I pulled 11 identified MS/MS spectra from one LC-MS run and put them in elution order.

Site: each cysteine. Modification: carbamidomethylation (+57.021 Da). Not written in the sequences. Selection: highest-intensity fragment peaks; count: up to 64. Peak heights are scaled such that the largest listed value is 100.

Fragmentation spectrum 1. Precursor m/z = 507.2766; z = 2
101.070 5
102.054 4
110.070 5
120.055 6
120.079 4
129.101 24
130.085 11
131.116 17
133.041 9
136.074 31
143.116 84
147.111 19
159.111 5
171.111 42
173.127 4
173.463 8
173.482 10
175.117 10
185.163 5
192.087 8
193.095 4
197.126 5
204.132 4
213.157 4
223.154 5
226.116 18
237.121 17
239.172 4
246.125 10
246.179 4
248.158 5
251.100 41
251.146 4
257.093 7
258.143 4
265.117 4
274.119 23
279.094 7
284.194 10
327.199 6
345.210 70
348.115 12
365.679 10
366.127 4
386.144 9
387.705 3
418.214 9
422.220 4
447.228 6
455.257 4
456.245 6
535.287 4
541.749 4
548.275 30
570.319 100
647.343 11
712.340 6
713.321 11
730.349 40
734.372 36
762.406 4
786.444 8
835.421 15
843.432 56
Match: AVLCPQPTK [0.99]
Mods: only the fixed ones | Intensity explained: 62% | Bond coverage: 6 of 8 | Observed mass: 1012.539 Da
Identified fragments:
101.070 5 immonium Q
102.054 4 none
110.070 5 none
120.055 6 none
120.079 4 none
129.101 24 y1-H2O+
130.085 11 y1-NH3+
131.116 17 none
133.041 9 immonium C(cam)
136.074 31 none
143.116 84 a2+
147.111 19 y1+
159.111 5 none
171.111 42 b2+
173.127 4 none
173.463 8 none
173.482 10 none
175.117 10 none
185.163 5 internal-VL-CO
192.087 8 none
193.095 4 none
197.126 5 none
204.132 4 none
213.157 4 internal-VL
223.154 5 none
226.116 18 internal-PQ
237.121 17 none
239.172 4 none
246.125 10 internal-LC-CO
246.179 4 none
248.158 5 y2+
251.100 41 none
251.146 4 none
257.093 7 none
258.143 4 none
265.117 4 none
274.119 23 internal-LC
279.094 7 none
284.194 10 b3+
327.199 6 y3-H2O+
345.210 70 y3+
348.115 12 none
365.679 10 y6++
366.127 4 none
386.144 9 internal-CPQ
387.705 3 none
418.214 9 none
422.220 4 y7++
447.228 6 none
455.257 4 y4-H2O+
456.245 6 y4-NH3+
535.287 4 none
541.749 4 none
548.275 30 none
570.319 100 y5+
647.343 11 none
712.340 6 y6-H2O+
713.321 11 y6-NH3+
730.349 40 y6+
734.372 36 none
762.406 4 none
786.444 8 none
835.421 15 none
843.432 56 y7+

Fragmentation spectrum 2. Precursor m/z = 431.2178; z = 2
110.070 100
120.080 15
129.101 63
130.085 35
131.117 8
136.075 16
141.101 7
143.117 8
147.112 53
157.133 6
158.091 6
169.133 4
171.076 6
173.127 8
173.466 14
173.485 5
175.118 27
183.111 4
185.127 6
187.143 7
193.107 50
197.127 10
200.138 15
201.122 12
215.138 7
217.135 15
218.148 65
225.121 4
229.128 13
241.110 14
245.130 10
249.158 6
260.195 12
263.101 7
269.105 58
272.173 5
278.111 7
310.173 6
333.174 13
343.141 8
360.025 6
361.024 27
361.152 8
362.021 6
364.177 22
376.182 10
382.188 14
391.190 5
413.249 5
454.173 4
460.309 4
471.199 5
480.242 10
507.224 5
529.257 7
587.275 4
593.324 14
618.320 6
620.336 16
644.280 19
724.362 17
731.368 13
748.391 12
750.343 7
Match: HMLFDAK [0.99]
Mods: none | Intensity explained: 61% | Bond coverage: 6 of 6 | Observed mass: 860.421 Da
Identified fragments:
110.070 100 immonium H
120.080 15 immonium F
129.101 63 y1-H2O+
130.085 35 y1-NH3+
131.117 8 none
136.075 16 none
141.101 7 none
143.117 8 none
147.112 53 y1+
157.133 6 none
158.091 6 none
169.133 4 none
171.076 6 none
173.127 8 none
173.466 14 none
173.485 5 none
175.118 27 none
183.111 4 none
185.127 6 none
187.143 7 none
193.107 50 none
197.127 10 none
200.138 15 y2-H2O+
201.122 12 y2-NH3+
215.138 7 none
217.135 15 internal-ML-CO
218.148 65 y2+
225.121 4 none
229.128 13 none
241.110 14 a2+
245.130 10 internal-ML
249.158 6 none
260.195 12 none
263.101 7 internal-FD
269.105 58 b2+
272.173 5 none
278.111 7 none
310.173 6 none
333.174 13 y3+
343.141 8 none
360.025 6 none
361.024 27 none
361.152 8 none
362.021 6 none
364.177 22 b3-H2O+
376.182 10 internal-LFD
382.188 14 b3+
391.190 5 none
413.249 5 none
454.173 4 none
460.309 4 none
471.199 5 none
480.242 10 y4+
507.224 5 internal-MLFD
529.257 7 b4+
587.275 4 none
593.324 14 y5+
618.320 6 none
620.336 16 none
644.280 19 b5+
724.362 17 y6+
731.368 13 none
748.391 12 none
750.343 7 none

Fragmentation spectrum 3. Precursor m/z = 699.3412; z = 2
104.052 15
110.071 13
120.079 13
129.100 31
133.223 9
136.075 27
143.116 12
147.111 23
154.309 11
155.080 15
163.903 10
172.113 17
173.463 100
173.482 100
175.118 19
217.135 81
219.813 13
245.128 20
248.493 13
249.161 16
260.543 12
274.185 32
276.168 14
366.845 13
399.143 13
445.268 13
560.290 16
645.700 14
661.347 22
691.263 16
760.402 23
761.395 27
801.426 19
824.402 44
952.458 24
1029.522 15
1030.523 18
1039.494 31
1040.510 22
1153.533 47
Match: MLNSGAYTDAVQK [0.99]
Mods: none | Intensity explained: 40% | Bond coverage: 8 of 12 | Source protein: Palmitoyl-protein thioesterase 1 (H4Q32_006206, A0ABQ8LQG0) | Observed mass: 1396.668 Da
Identified fragments:
104.052 15 immonium M
110.071 13 none
120.079 13 none
129.100 31 y1-H2O+
133.223 9 none
136.075 27 immonium Y
143.116 12 none
147.111 23 y1+
154.309 11 none
155.080 15 none
163.903 10 none
172.113 17 none
173.463 100 none
173.482 100 none
175.118 19 none
217.135 81 a2+
219.813 13 none
245.128 20 b2+
248.493 13 none
249.161 16 none
260.543 12 none
274.185 32 none
276.168 14 none
366.845 13 none
399.143 13 none
445.268 13 y4+
560.290 16 y5+
645.700 14 none
661.347 22 y6+
691.263 16 none
760.402 23 none
761.395 27 none
801.426 19 none
824.402 44 y7+
952.458 24 y9+
1029.522 15 none
1030.523 18 none
1039.494 31 y10+
1040.510 22 none
1153.533 47 y11+

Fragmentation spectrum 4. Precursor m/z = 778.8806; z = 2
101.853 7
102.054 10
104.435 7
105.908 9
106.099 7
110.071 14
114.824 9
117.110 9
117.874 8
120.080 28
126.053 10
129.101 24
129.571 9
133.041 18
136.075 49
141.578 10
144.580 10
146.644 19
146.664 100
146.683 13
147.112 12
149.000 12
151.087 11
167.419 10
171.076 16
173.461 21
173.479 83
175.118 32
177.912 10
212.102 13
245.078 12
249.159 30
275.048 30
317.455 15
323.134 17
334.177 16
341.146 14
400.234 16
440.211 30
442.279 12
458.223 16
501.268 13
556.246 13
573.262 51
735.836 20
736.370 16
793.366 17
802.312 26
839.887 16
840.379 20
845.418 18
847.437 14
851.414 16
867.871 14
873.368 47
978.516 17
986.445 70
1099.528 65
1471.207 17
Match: EGATVILANDPDADR [0.90]
Mods: none | Intensity explained: 30% | Bond coverage: 6 of 14 | Observed mass: 1555.747 Da
Identified fragments:
101.853 7 none
102.054 10 a1+
104.435 7 none
105.908 9 none
106.099 7 none
110.071 14 none
114.824 9 none
117.110 9 none
117.874 8 none
120.080 28 none
126.053 10 none
129.101 24 none
129.571 9 none
133.041 18 none
136.075 49 none
141.578 10 none
144.580 10 none
146.644 19 none
146.664 100 none
146.683 13 none
147.112 12 none
149.000 12 none
151.087 11 none
167.419 10 none
171.076 16 none
173.461 21 none
173.479 83 none
175.118 32 y1+
177.912 10 none
212.102 13 none
245.078 12 none
249.159 30 none
275.048 30 none
317.455 15 none
323.134 17 none
334.177 16 none
341.146 14 b4-H2O+
400.234 16 none
440.211 30 b5-H2O+
442.279 12 none
458.223 16 b5+
501.268 13 none
556.246 13 y5-NH3+
573.262 51 y5+
735.836 20 none
736.370 16 none
793.366 17 none
802.312 26 y7+
839.887 16 none
840.379 20 none
845.418 18 none
847.437 14 none
851.414 16 none
867.871 14 none
873.368 47 y8+
978.516 17 none
986.445 70 y9+
1099.528 65 y10+
1471.207 17 none

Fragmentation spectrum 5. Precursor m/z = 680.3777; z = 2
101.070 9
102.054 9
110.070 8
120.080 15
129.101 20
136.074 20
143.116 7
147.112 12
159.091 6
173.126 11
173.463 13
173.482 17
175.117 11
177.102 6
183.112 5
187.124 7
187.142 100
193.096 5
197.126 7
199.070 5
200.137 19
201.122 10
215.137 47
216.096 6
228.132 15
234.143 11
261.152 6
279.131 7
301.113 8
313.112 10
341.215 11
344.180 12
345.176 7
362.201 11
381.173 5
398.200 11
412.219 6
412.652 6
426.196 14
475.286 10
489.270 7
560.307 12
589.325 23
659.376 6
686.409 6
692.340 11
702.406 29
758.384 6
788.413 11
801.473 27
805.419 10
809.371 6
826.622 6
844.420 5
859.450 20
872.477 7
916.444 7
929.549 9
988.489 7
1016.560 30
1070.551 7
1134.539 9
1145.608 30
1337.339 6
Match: TLESQVLNLQSK [0.99]
Mods: none | Intensity explained: 54% | Bond coverage: 9 of 11 | Observed mass: 1358.741 Da
Identified fragments:
101.070 9 immonium Q
102.054 9 immonium E
110.070 8 none
120.080 15 none
129.101 20 y1-H2O+
136.074 20 none
143.116 7 none
147.112 12 y1+
159.091 6 none
173.126 11 none
173.463 13 none
173.482 17 none
175.117 11 none
177.102 6 none
183.112 5 none
187.124 7 none
187.142 100 a2+
193.096 5 none
197.126 7 b2-H2O+
199.070 5 none
200.137 19 internal-QV-CO
201.122 10 none
215.137 47 b2+
216.096 6 internal-SQ
228.132 15 internal-QV
234.143 11 y2+
261.152 6 none
279.131 7 none
301.113 8 none
313.112 10 none
341.215 11 internal-QVL
344.180 12 b3+
345.176 7 y3-NH3+
362.201 11 y3+
381.173 5 none
398.200 11 none
412.219 6 none
412.652 6 none
426.196 14 none
475.286 10 y4+
489.270 7 none
560.307 12 none
589.325 23 y5+
659.376 6 none
686.409 6 none
692.340 11 none
702.406 29 y6+
758.384 6 none
788.413 11 none
801.473 27 y7+
805.419 10 none
809.371 6 none
826.622 6 none
844.420 5 none
859.450 20 none
872.477 7 none
916.444 7 none
929.549 9 none
988.489 7 none
1016.560 30 y9+
1070.551 7 none
1134.539 9 none
1145.608 30 y10+
1337.339 6 none

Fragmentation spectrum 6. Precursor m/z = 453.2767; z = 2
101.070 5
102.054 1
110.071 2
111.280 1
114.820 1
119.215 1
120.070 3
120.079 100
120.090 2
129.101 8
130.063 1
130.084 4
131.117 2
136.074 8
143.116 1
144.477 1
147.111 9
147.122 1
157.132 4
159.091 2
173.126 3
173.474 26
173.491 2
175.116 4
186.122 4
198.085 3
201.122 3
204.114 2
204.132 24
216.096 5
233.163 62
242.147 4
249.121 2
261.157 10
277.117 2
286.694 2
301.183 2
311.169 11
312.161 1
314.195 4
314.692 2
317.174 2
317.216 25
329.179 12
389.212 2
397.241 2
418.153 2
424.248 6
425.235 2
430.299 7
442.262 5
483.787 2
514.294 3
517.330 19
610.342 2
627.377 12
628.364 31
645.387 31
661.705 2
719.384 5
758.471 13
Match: FLQSILGK [0.99]
Mods: none | Intensity explained: 80% | Bond coverage: 7 of 7 | Observed mass: 904.539 Da
Identified fragments:
101.070 5 immonium Q
102.054 1 none
110.071 2 none
111.280 1 none
114.820 1 none
119.215 1 none
120.070 3 none
120.079 100 immonium F
120.090 2 none
129.101 8 y1-H2O+
130.063 1 none
130.084 4 y1-NH3+
131.117 2 none
136.074 8 none
143.116 1 none
144.477 1 none
147.111 9 y1+
147.122 1 none
157.132 4 none
159.091 2 none
173.126 3 internal-SI-CO
173.474 26 none
173.491 2 none
175.116 4 none
186.122 4 y2-H2O+
198.085 3 internal-QS-H2O
201.122 3 internal-SI
204.114 2 none
204.132 24 y2+
216.096 5 internal-QS
233.163 62 a2+
242.147 4 internal-LQ
249.121 2 none
261.157 10 b2+
277.117 2 none
286.694 2 none
301.183 2 none
311.169 11 internal-LQS-H2O
312.161 1 none
314.195 4 y6-H2O++
314.692 2 none
317.174 2 none
317.216 25 y3+
329.179 12 internal-LQS
389.212 2 b3+
397.241 2 none
418.153 2 none
424.248 6 none
425.235 2 none
430.299 7 y4+
442.262 5 internal-LQSI
483.787 2 none
514.294 3 none
517.330 19 y5+
610.342 2 none
627.377 12 y6-H2O+
628.364 31 y6-NH3+
645.387 31 y6+
661.705 2 none
719.384 5 none
758.471 13 y7+

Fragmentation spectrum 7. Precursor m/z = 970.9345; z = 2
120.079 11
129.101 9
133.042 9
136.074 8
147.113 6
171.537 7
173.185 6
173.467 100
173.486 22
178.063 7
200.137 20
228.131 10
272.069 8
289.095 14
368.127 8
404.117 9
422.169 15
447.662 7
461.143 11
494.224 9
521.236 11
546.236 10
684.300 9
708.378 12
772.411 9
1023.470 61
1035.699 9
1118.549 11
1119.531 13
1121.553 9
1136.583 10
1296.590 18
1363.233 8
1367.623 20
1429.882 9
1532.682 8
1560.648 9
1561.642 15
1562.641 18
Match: CQDGLACIPLEYVCDK [0.99]
Mods: only the fixed ones | Intensity explained: 41% | Bond coverage: 10 of 15 | Observed mass: 1939.854 Da
Identified fragments:
120.079 11 none
129.101 9 y1-H2O+
133.042 9 a1+
136.074 8 immonium Y
147.113 6 y1+
171.537 7 none
173.185 6 none
173.467 100 none
173.486 22 none
178.063 7 none
200.137 20 none
228.131 10 none
272.069 8 b2-NH3+
289.095 14 b2+
368.127 8 none
404.117 9 b3+
422.169 15 y3+
447.662 7 none
461.143 11 b4+
494.224 9 none
521.236 11 y4+
546.236 10 none
684.300 9 y5+
708.378 12 none
772.411 9 none
1023.470 61 y8+
1035.699 9 none
1118.549 11 y9-H2O+
1119.531 13 y9-NH3+
1121.553 9 none
1136.583 10 none
1296.590 18 y10+
1363.233 8 none
1367.623 20 y11+
1429.882 9 none
1532.682 8 none
1560.648 9 none
1561.642 15 none
1562.641 18 none

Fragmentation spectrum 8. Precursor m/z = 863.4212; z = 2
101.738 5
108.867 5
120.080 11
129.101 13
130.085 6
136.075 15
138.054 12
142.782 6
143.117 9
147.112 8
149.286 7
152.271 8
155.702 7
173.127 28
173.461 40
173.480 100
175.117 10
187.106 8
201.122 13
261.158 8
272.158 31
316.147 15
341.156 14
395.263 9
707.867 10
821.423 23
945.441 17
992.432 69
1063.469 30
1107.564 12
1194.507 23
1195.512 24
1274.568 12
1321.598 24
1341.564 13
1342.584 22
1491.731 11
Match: TGLLFMAPENGEGFSR [0.90]
Mods: none | Intensity explained: 31% | Bond coverage: 6 of 15 | Observed mass: 1724.828 Da
Identified fragments:
101.738 5 none
108.867 5 none
120.080 11 immonium F
129.101 13 none
130.085 6 none
136.075 15 none
138.054 12 none
142.782 6 none
143.117 9 none
147.112 8 none
149.286 7 none
152.271 8 none
155.702 7 none
173.127 28 none
173.461 40 none
173.480 100 none
175.117 10 y1+
187.106 8 none
201.122 13 none
261.158 8 none
272.158 31 b3+
316.147 15 none
341.156 14 none
395.263 9 none
707.867 10 none
821.423 23 none
945.441 17 none
992.432 69 y9+
1063.469 30 y10+
1107.564 12 none
1194.507 23 y11+
1195.512 24 y11+ iso1
1274.568 12 none
1321.598 24 none
1341.564 13 y12+
1342.584 22 none
1491.731 11 none

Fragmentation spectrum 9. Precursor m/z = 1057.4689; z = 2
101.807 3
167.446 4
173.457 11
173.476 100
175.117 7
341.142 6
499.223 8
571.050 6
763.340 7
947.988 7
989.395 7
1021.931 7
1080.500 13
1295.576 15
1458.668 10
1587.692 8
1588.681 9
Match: APDGWEYSQGFINEDMVR [0.90]
Mods: none | Intensity explained: 36% | Bond coverage: 8 of 17 | Source protein: NADH-cytochrome b5 reductase (ROHU_025578, A0A498MRR5) | Observed mass: 2112.923 Da
Identified fragments:
101.807 3 none
167.446 4 none
173.457 11 none
173.476 100 none
175.117 7 y1+
341.142 6 b4+
499.223 8 none
571.050 6 none
763.340 7 y6+
947.988 7 none
989.395 7 none
1021.931 7 y17++
1080.500 13 y9+
1295.576 15 y11+
1458.668 10 y12+
1587.692 8 y13+
1588.681 9 y13+ iso1

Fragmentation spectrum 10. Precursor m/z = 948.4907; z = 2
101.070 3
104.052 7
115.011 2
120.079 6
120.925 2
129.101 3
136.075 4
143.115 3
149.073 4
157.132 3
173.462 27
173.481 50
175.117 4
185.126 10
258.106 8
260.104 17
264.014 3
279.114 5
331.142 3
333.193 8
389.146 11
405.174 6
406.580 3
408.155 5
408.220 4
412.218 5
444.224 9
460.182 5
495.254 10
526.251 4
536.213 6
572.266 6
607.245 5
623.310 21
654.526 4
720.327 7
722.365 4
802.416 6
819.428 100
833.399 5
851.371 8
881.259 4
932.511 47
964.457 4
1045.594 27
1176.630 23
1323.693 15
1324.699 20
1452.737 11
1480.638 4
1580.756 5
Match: LAMQEFMILPVGASNFK [0.99]
Mods: none | Intensity explained: 73% | Bond coverage: 10 of 16 | Source protein: phosphopyruvate hydratase (ROHU_011152, A0A498LMQ3) | Observed mass: 1894.967 Da
Identified fragments:
101.070 3 immonium Q
104.052 7 immonium M
115.011 2 none
120.079 6 immonium F
120.925 2 none
129.101 3 y1-H2O+
136.075 4 none
143.115 3 none
149.073 4 none
157.132 3 a2+
173.462 27 none
173.481 50 none
175.117 4 none
185.126 10 b2+
258.106 8 internal-QE
260.104 17 internal-MQ
264.014 3 none
279.114 5 internal-FM
331.142 3 internal-AMQ
333.193 8 none
389.146 11 internal-MQE
405.174 6 internal-QEF
406.580 3 none
408.155 5 internal-EFM
408.220 4 y3+
412.218 5 internal-PVGAS
444.224 9 b4+
460.182 5 internal-AMQE
495.254 10 y4+
526.251 4 none
536.213 6 internal-MQEF
572.266 6 none
607.245 5 none
623.310 21 y6+
654.526 4 none
720.327 7 b6+
722.365 4 none
802.416 6 none
819.428 100 y8+
833.399 5 none
851.371 8 b7+
881.259 4 none
932.511 47 y9+
964.457 4 b8+
1045.594 27 y10+
1176.630 23 y11+
1323.693 15 y12+
1324.699 20 y12+ iso1
1452.737 11 y13+
1480.638 4 none
1580.756 5 none

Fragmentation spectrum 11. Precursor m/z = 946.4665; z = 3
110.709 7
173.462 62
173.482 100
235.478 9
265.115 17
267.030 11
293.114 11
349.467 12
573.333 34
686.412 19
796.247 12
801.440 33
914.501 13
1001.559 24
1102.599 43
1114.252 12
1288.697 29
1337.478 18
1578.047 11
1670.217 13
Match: YEPESTEDWEALVSVTSLDLPTSLR [0.90]
Mods: none | Intensity explained: 43% | Bond coverage: 7 of 24 | Observed mass: 2836.378 Da
Identified fragments:
110.709 7 none
173.462 62 none
173.482 100 none
235.478 9 none
265.115 17 a2+
267.030 11 none
293.114 11 b2+
349.467 12 none
573.333 34 y5+
686.412 19 y6+
796.247 12 none
801.440 33 y7+
914.501 13 none
1001.559 24 y9+
1102.599 43 y10+
1114.252 12 none
1288.697 29 y12+
1337.478 18 none
1578.047 11 none
1670.217 13 none

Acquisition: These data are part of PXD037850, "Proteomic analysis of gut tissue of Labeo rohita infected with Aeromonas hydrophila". The sample derives from Labeo rohita. Experimental condition: material: intestine tissue; treatment: vehicle (PBS injection); time: 48 hours post infection. The protease here was trypsin. The peptide ions were fragmented by HCD; the mass spectrometer was Orbitrap Fusion.